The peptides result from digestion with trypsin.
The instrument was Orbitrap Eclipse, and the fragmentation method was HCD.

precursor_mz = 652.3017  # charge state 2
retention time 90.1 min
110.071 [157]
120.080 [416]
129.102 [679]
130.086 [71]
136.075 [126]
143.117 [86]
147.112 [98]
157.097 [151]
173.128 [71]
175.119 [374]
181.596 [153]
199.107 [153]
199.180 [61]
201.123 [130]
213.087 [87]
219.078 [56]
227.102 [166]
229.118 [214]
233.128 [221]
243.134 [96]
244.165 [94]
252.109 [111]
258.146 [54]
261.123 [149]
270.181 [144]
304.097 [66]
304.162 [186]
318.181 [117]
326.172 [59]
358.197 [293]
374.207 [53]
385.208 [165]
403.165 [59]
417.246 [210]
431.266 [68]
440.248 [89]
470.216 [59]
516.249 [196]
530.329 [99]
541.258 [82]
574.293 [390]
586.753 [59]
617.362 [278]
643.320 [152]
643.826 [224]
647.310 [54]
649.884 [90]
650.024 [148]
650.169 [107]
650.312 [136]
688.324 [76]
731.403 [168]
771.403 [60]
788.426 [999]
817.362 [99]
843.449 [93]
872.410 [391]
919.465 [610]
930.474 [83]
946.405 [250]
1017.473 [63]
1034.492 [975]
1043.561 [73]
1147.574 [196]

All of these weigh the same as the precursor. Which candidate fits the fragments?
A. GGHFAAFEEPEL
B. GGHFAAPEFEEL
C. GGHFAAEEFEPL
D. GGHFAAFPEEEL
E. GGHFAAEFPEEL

Option A.

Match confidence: 0.99
Ion assignments: H immonium 110.071; F immonium 120.080; y2-H2O 243.134; b3 252.109; y3 358.197; b5 470.216; b6 541.258; b11++ 586.753; b7 688.324; b8 817.362; b9 946.405; y9-H2O 1034.492